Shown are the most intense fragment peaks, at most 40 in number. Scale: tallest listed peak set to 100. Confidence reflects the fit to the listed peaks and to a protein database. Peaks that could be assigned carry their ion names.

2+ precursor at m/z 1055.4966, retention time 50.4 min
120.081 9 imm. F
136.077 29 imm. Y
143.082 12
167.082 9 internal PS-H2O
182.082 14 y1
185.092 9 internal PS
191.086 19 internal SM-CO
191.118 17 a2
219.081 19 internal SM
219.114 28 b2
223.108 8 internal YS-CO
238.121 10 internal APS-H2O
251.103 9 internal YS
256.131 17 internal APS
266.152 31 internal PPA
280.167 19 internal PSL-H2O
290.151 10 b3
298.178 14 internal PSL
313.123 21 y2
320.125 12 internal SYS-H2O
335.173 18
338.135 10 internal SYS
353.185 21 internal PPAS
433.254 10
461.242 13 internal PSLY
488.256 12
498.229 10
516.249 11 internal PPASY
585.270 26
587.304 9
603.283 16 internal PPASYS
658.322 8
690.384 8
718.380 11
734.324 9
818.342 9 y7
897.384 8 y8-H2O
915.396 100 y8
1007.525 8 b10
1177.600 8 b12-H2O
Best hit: AFAPSLYSGLSTPPASYSMY - probable
Mods: none; Molecular formula: C98H140N20O30S; Theoretical neutral mass: 2108.9765 Da; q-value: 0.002; Protein match: B-cell lymphoma 6 protein (BCL6, P41182); Location: 179-198; Taxon: Homo sapiens; Termini: one end was not made by the enzyme; Order not shown by the fragments: A1-F2, P4-L10, S11-T12, P14-S18

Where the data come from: Origin (species): Homo sapiens. The sample: material: BCL6 immunocomplex gel band; extract: BCL6 immunoprecipitation, in-gel trypsin digest; treatment: bait: BCL6. Digestion: trypsin. The instrument in this experiment was Orbitrap Fusion Lumos; ions were fragmented by HCD.